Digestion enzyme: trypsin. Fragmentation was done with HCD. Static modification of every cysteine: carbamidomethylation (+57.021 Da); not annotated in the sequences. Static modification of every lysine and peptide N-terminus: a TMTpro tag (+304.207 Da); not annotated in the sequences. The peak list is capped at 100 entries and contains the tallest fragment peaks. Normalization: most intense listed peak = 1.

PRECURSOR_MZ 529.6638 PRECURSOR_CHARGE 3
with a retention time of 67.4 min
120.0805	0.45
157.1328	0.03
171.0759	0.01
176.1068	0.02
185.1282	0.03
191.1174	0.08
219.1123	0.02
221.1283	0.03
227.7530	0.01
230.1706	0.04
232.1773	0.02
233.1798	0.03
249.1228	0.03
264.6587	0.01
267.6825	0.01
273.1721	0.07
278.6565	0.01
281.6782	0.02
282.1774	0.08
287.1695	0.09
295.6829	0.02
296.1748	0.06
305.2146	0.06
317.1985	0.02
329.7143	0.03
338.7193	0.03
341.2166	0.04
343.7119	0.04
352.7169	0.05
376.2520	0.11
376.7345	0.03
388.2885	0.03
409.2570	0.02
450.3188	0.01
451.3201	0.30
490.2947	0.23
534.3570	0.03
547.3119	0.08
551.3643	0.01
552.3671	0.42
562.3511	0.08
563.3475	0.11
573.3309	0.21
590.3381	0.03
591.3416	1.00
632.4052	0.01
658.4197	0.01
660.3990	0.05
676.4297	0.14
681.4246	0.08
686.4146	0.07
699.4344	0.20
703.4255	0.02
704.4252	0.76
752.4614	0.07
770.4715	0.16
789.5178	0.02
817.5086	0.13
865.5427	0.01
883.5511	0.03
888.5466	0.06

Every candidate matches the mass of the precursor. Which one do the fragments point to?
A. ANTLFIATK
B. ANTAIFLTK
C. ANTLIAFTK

C
Matching the b and y ions to the spectrum gives 7 for A, 5 for B and 11 for C.

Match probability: 99%
Fragment matches:
451.3201: y1
552.3671: y2
699.4344: y3
770.4715: y4
883.5511: y5
376.2520: b1
490.2947: b2
591.3416: b3
704.4252: b4
817.5086: b5
888.5466: b6
534.3570: y2-H2O
267.6825: y2-H2O 2+
681.4246: y3-H2O
341.2166: y3-H2O 2+
752.4614: y4-H2O
376.7345: y4-H2O 2+
865.5427: y5-H2O
573.3309: b3-H2O
686.4146: b4-H2O
563.3475: a3
676.4297: a4
789.5178: a5
157.1328: internal IA-CO
185.1282: internal IA
191.1174: internal AF-CO
219.1123: internal AF
221.1283: internal FT-CO
249.1228: internal FT
120.0805: imm(F)
305.2146: tag ion